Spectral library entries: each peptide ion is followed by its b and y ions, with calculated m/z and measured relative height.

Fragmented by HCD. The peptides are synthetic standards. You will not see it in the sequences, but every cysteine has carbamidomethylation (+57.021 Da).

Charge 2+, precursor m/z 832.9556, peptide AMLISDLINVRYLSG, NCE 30
163.071 (I=700) <y2>;
203.085 (I=8101) <b2>;
316.169 (I=9302) <b3>;
429.253 (I=2600) <b4>;
595.320 (I=3401) <y5>;
631.312 (I=1500) <b6>;
694.388 (I=1200) <y6>;
695.382 (I=700) <b12++>;
744.396 (I=1100) <b7>;
808.431 (I=5098) <y7>;
921.515 (I=4199) <y8>;
1034.599 (I=2500) <y9>;
1149.626 (I=2700) <y10>;
1226.693 (I=800) <b11>;
1236.658 (I=10000) <y11>;
1349.742 (I=2700) <y12>;
1389.756 (I=600) <b12>

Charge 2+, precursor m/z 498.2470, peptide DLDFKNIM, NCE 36
150.058 (I=10000) <y1>;
229.118 (I=7798) <b2>;
263.142 (I=1100) <y2>;
344.145 (I=2900) <b3>;
377.185 (I=300) <y3>;
491.214 (I=1100) <b4>;
619.309 (I=1899) <b5>;
652.349 (I=2100) <y5>;
733.352 (I=3601) <b6>;
767.376 (I=3000) <y6>;
846.436 (I=1000) <b7>

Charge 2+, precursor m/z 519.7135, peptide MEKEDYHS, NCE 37
106.050 (I=5796) <y1>;
243.109 (I=10000) <y2>;
261.090 (I=4204) <b2>;
389.672 (I=2319) <y6++>;
406.172 (I=3044) <y3>;
518.228 (I=2463) <b4>;
521.199 (I=2898) <y4>;
633.255 (I=2319) <b5>;
650.242 (I=5654) <y5>;
778.337 (I=8408) <y6>;
907.379 (I=2029) <y7>

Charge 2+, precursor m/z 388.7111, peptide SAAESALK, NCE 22
147.113 (I=200) <y1>;
159.076 (I=3501) <b2>;
230.114 (I=400) <b3>;
260.197 (I=200) <y2>;
309.676 (I=300) <y6++>;
345.195 (I=400) <y7++>;
359.156 (I=200) <b4>;
418.266 (I=800) <y4>;
547.309 (I=1500) <y5>;
618.346 (I=10000) <y6>;
689.383 (I=900) <y7>

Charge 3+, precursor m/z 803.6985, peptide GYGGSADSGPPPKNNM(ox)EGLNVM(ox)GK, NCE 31
147.113 (I=1000) <y1>;
204.134 (I=5098) <y2>;
221.092 (I=6201) <b2>;
278.114 (I=3201) <b3>;
335.135 (I=1500) <b4>;
351.170 (I=9502) <y3>;
422.167 (I=1200) <b5>;
450.238 (I=3000) <y4>;
493.204 (I=800) <b6>;
564.281 (I=3899) <y5>;
608.231 (I=600) <b7>;
643.294 (I=300) <b14++>;
677.365 (I=900) <y6>;
683.826 (I=400) <y12++>;
732.353 (I=3401) <y13++>;
734.387 (I=3999) <y7>;
752.285 (I=700) <b9>;
780.879 (I=5898) <y14++>;
829.405 (I=10000) <y15++>;
857.916 (I=5000) <y16++>;
863.429 (I=2100) <y8>;
901.432 (I=4299) <y17++>;
958.946 (I=2900) <y18++>;
994.464 (I=2300) <y19++>;
1010.465 (I=800) <y9>;
1037.980 (I=900) <y20++>;
1066.491 (I=600) <y21++>;
1095.002 (I=3000) <y22++>;
1124.507 (I=700) <y10>;
1238.550 (I=1000) <y11>;
1285.581 (I=300) <b14>;
1366.645 (I=300) <y12>;
1463.698 (I=800) <y13>;
1560.751 (I=900) <y14>

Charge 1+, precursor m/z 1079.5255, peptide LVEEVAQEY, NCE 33
182.081 (I=2100) <y1>;
213.160 (I=5200) <b2>;
311.124 (I=900) <y2>;
342.202 (I=4199) <b3>;
471.245 (I=10000) <b4>;
570.313 (I=2300) <b5>;
641.350 (I=1300) <b6>;
769.409 (I=500) <b7>;
898.452 (I=700) <b8>

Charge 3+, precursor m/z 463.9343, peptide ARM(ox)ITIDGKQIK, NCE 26
147.113 (I=1875) <y1>;
287.190 (I=10000) <y5++>;
295.160 (I=7500) <b5++>;
344.703 (I=2500) <y6++>;
375.181 (I=625) <b3>;
388.255 (I=625) <y3>;
401.245 (I=1875) <y7++>;
451.769 (I=625) <y8++>;
488.265 (I=3125) <b4>;
565.803 (I=1250) <b10++>;
573.372 (I=3125) <y5>;
589.313 (I=6250) <b5>;
622.345 (I=1250) <b11++>;
688.399 (I=8125) <y6>;
702.397 (I=1250) <b6>;
801.483 (I=2500) <y7>;
817.424 (I=1875) <b7>

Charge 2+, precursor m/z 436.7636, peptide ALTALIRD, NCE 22
134.045 (I=370) <y1>;
185.128 (I=10000) <b2>;
286.176 (I=2964) <b3>;
290.146 (I=1482) <y2>;
344.703 (I=1852) <y6++>;
357.213 (I=1111) <b4>;
403.230 (I=3704) <y3>;
470.297 (I=370) <b5>;
516.314 (I=4814) <y4>;
587.351 (I=4075) <y5>;
688.399 (I=8521) <y6>

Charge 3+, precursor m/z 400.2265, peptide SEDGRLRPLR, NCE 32
175.119 (I=10000) <y1>;
193.132 (I=1034) <y3++>;
217.082 (I=4827) <b2>;
271.182 (I=1379) <y4++>;
288.203 (I=690) <y2>;
327.724 (I=3447) <y5++>;
332.109 (I=690) <b3>;
385.256 (I=9310) <y3>;
407.712 (I=3104) <b7++>;
434.285 (I=3104) <y7++>;
456.238 (I=345) <b8++>;
491.799 (I=2414) <y8++>;
512.780 (I=1034) <b9++>;
545.231 (I=690) <b5>;
556.320 (I=1379) <y9++>

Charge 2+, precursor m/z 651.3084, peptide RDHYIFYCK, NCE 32
147.113 (I=4099) <y1>;
272.135 (I=2400) <b2>;
286.632 (I=1600) <b4++>;
307.143 (I=10000) <y2>;
343.174 (I=2800) <b5++>;
409.194 (I=1801) <b3>;
416.709 (I=2900) <b6++>;
470.207 (I=3201) <y3>;
498.240 (I=600) <b7++>;
572.258 (I=3701) <b4>;
573.258 (I=800) <y8++>;
578.256 (I=500) <b8++>;
617.275 (I=2200) <y4>;
685.342 (I=5498) <b5>;
730.359 (I=600) <y5>;
832.410 (I=5898) <b6>;
893.423 (I=500) <y6>;
995.473 (I=4399) <b7>;
1030.481 (I=500) <y7>;
1155.504 (I=800) <b8>

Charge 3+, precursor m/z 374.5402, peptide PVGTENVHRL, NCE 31
197.128 (I=1500) <b2>;
213.135 (I=1899) <y3++>;
254.150 (I=800) <b3>;
262.669 (I=700) <y4++>;
288.203 (I=3799) <y2>;
319.690 (I=800) <y5++>;
355.198 (I=900) <b4>;
384.212 (I=1100) <y6++>;
425.262 (I=10000) <y3>;
434.735 (I=1400) <y7++>;
463.246 (I=900) <y8++>;
524.330 (I=3799) <y4>;
638.373 (I=5898) <y5>;
767.416 (I=4600) <y6>;
868.464 (I=1000) <y7>;
925.485 (I=2300) <y8>

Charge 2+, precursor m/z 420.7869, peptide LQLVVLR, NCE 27
175.119 (I=600) <y1>;
242.150 (I=4700) <b2>;
243.674 (I=100) <y4++>;
288.203 (I=500) <y2>;
355.234 (I=2200) <b3>;
364.245 (I=200) <y6++>;
387.271 (I=1500) <y3>;
486.340 (I=3000) <y4>;
599.424 (I=10000) <y5>;
727.482 (I=900) <y6>

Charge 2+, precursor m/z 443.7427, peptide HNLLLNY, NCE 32
182.081 (I=4099) <y1>;
252.109 (I=5000) <b2>;
296.124 (I=900) <y2>;
365.193 (I=8999) <b3>;
478.277 (I=10000) <b4>;
591.361 (I=1899) <b5>;
705.404 (I=900) <b6>